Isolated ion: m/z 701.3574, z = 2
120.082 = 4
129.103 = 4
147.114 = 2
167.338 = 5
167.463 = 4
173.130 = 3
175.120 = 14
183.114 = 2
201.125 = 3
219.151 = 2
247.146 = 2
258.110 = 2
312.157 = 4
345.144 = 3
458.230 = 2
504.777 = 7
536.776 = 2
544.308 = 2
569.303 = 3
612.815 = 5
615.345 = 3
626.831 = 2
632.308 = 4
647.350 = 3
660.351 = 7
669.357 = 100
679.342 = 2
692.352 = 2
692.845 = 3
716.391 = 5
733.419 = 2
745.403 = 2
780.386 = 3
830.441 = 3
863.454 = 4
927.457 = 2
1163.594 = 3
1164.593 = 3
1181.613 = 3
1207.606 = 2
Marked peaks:
120.082,imm(F)
173.130,a2
175.120,y1
183.114,b2-18
201.125,b2
312.157,b3-18
458.230,b4
536.776,y8^2
679.342,y5-17
692.352,parent-18^2
692.845,parent-17^2
780.386,y6-17
927.457,y7-17
Rank 1: ISEQFTAM[+15.9949]FRR
Estimated confidence: high, 90%
Formula: C61H96N18O18S; Intensity explained: 20%; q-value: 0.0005

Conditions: The sample was prepared from Homo sapiens. Sample conditions: strain: HEK293T; material: cells; genotype: stable expression of C-terminal SFB-tagged SLX4IP; treatment: untreated; extract: tandem affinity purification (streptavidin and S-protein beads). Enzyme: trypsin. Mass spectrometer: Q Exactive. Fragmentation method: HCD.